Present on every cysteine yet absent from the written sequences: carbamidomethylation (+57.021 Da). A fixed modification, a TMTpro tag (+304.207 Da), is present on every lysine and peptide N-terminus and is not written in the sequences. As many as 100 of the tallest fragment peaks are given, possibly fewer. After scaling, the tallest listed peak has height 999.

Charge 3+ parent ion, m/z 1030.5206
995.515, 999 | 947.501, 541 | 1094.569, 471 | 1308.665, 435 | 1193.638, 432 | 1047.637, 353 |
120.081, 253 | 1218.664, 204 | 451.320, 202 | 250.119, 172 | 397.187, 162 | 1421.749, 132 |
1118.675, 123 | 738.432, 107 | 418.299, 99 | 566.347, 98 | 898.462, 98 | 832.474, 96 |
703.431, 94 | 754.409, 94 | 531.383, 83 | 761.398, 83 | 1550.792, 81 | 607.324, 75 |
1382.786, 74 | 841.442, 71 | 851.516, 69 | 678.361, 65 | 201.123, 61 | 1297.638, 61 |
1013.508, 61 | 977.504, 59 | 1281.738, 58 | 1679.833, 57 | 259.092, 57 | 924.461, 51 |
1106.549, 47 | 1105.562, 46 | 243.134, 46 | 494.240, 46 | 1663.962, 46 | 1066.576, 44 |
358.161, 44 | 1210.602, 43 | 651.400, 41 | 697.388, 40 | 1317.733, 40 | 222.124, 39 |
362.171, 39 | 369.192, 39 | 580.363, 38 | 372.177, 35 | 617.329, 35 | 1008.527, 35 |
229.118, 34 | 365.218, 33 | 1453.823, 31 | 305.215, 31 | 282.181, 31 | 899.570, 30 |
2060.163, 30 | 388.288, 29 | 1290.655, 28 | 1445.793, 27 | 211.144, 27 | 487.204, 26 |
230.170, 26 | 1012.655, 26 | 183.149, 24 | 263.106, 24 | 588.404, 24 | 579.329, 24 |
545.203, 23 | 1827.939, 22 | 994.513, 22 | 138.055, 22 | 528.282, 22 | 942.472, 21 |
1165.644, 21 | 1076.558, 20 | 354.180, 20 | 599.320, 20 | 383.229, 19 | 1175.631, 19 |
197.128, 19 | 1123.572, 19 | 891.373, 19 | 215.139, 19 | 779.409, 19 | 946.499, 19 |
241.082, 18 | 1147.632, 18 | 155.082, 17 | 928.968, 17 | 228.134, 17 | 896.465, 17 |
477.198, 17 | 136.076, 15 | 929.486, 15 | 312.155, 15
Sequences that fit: {"LLGDEDFVDLEELSSQPGSGMDK": 0.99}
Molecular formula: C121[13C]14H215N27[15N]4O48S
Theoretical neutral mass: 3088.5408 Da
Mass error: -0.3 ppm
Share of listed intensity explained: 67%
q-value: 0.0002
Stretches of unproven order: none
Fragment ions:
120.081 → Imm-F
155.082 → internal PG
201.123 → internal LS
215.139 → internal LE-CO
229.118 → internal DL
241.082 → internal EE-H2O
243.134 → internal LE
259.092 → internal EE
305.215 → whole tag
358.161 → internal DLE
362.171 → internal DFV
369.192 → y4-NH3++
372.177 → internal LEE
418.299 → b1+
451.320 → y1+
477.198 → internal DFVD
487.204 → internal DLEE
531.383 → b2+
545.203 → internal PGSGMD
566.347 → y2+
588.404 → b3+
697.388 → y3+
703.431 → b4+
754.409 → y4+
832.474 → b5+
841.442 → y5+
898.462 → y6+
929.486 → b6-H2O+
947.501 → b6+
977.504 → y7-H2O+
995.515 → y7+
1066.576 → a7+
1076.558 → b7-H2O+
1094.569 → b7+
1105.562 → y8-H2O+
1106.549 → y8-NH3+
1123.572 → y8+
1165.644 → a8+
1175.631 → b8-H2O+
1193.638 → b8+
1210.602 → y9+
1290.655 → b9-H2O+
1297.638 → y10+
1308.665 → b9+
1421.749 → b10+
1550.792 → b11+
1679.833 → b12+

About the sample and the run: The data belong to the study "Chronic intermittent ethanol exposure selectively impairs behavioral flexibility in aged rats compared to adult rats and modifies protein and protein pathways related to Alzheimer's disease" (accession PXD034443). The biological source of the sample is Rattus norvegicus. Sample conditions: material: hippocampus; time: young adult (8 weeks old at start); tmt mix: ethanol gavage and water gavage rats; fraction: 16. The protease here was trypsin. The mass spectrometer used for acquisition was Q Exactive HF.